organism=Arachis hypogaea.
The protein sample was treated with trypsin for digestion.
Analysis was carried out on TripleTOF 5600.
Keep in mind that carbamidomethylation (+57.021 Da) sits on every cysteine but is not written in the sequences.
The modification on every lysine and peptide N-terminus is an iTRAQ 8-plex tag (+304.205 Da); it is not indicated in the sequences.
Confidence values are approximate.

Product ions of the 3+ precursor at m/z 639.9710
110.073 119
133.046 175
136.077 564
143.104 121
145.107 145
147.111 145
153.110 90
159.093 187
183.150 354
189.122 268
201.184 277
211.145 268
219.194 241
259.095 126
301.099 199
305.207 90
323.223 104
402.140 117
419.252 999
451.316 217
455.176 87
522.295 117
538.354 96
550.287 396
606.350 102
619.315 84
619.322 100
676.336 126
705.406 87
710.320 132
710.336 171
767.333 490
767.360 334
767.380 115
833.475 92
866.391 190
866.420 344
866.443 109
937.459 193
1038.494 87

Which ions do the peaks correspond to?
Y immonium: 136.08
y2+: 189.12
intact tag: 305.21
b1+: 419.25
a2+: 522.30
b2+: 550.29
b3+: 710.32
b4+: 767.36
b5+: 866.42
b6+: 937.46
b7+: 1038.49

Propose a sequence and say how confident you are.
NMCGVATCASYPIVA (99%)

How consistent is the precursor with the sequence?
Calculated m/z: 639.9773; error: -9.9 ppm.